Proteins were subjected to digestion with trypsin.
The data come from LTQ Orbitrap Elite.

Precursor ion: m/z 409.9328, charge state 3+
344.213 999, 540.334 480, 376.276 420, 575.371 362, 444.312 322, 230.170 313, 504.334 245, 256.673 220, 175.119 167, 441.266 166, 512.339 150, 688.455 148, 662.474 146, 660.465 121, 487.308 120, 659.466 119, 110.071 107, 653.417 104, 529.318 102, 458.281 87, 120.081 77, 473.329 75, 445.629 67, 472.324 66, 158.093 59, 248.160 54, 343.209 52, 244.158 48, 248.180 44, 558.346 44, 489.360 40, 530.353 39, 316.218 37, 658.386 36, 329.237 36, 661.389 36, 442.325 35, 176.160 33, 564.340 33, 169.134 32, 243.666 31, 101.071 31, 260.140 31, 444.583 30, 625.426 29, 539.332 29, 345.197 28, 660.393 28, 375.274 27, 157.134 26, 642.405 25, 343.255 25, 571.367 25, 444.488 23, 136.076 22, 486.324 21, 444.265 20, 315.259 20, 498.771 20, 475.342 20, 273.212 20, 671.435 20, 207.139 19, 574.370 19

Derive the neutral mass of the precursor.
1226.777 Da. Working: subtract the proton mass 1.00728 from the m/z, then multiply by 3.

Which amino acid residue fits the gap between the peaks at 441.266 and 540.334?
For a gap of 99.068, the match is valine (V), with residue mass 99.068.

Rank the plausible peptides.
#1 (tmt)-NPVIAQK(tmt) (high)

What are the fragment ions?
y(1) +K(tmt) 376.276, y(2) +Q 504.334, y(3) +A 575.371, y(4) +I 688.455, b(1) +(tmt)-N 344.213, b(2) +P 441.266, b(3) +V 540.334, b(4) +I 653.417, y(2)-H2O 486.324, y(2)-NH3 487.308, y(2)-NH3++ 244.158, y(3)-NH3 558.346, y(4)-NH3 671.435, a(1) 316.218, a(3) 512.339, a(4) 625.426, Imm-Q 101.071, tag ion 230.170

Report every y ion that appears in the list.
y1, y2, y3 and y4.

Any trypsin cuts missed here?
None present.